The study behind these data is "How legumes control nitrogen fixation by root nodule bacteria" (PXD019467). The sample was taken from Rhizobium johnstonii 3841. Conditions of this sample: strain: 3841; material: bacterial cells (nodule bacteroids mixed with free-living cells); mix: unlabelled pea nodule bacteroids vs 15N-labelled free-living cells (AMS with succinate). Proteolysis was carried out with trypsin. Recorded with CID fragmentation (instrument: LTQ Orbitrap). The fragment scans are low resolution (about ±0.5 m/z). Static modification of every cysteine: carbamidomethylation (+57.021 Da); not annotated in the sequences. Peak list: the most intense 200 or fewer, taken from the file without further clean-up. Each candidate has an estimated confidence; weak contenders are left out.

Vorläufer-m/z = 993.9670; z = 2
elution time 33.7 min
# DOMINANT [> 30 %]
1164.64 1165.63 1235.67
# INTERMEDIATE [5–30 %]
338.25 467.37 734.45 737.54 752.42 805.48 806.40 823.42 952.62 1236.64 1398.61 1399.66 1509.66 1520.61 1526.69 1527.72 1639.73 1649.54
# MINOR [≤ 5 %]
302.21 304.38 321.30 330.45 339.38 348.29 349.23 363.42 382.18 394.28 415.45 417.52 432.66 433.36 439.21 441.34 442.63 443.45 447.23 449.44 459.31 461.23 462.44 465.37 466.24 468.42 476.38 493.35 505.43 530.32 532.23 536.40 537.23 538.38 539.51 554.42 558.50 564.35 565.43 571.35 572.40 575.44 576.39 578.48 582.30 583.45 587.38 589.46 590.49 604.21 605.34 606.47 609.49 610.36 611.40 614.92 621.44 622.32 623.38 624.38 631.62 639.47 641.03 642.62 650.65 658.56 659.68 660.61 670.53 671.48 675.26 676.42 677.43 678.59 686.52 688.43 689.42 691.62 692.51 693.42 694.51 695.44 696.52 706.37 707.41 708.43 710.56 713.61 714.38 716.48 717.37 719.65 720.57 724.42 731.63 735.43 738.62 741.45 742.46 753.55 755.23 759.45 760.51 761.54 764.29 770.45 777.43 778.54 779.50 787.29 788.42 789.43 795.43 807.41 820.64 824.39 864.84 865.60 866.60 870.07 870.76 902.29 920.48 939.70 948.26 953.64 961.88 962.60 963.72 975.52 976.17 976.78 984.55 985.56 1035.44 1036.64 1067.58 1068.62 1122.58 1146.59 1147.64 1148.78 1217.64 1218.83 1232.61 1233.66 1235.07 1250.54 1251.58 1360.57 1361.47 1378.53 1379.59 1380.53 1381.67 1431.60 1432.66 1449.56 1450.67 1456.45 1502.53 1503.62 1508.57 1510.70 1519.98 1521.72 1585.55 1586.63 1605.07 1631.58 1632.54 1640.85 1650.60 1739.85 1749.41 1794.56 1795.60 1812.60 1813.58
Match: M[Oxidation]TVIQYAPDSQQAAEYR [confident]
Modified residues: oxidation on M1
Chemical formula: C85H131N23O30S
Calculated monoisotopic mass: 1985.9153 Da
Share of listed intensity explained: 74%
Bonds covered: 12 of 16
Source protein: Nitrogenase iron protein (nifH, Q1M7Z2)
Protein positions: 226-242
Species: Rhizobium johnstonii
Peak identities:
338.25,y2 +YR
467.37,y3 +E
538.38,y4 +A
609.49,y5 +A
737.54,y6 +Q
865.60,y7 +Q
952.62,y8 +S
1164.64,y10 +PD
1235.67,y11 +A
1398.61,y12 +Y
1526.69,y13 +Q
1639.73,y14 +I
348.29,b3 +M[Oxidation]TV
461.23,b4 +I
589.46,b5 +Q
752.42,b6 +Y
823.42,b7 +A
1250.54,b11
1378.53,b12 +Q
1449.56,b13 +A
1520.61,b14 +A
1509.66,y13-NH3
734.45,b6-H2O
805.48,b7-H2O
468.42,y3 iso1
539.51,y4 iso1
590.49,b5 iso1
610.36,y5 iso1
738.62,y6 iso1
753.55,b6 iso1
824.39,b7 iso1
866.60,y7 iso1
953.64,y8 iso1
1165.63,y10 iso1
1236.64,y11 iso1
1251.58,b11 iso1
1379.59,b12 iso1
1399.66,y12 iso1
1450.67,b13 iso1
1510.70,y13-NH3 iso1
1521.72,b14 iso1
1527.72,y13 iso1
1640.85,y14 iso1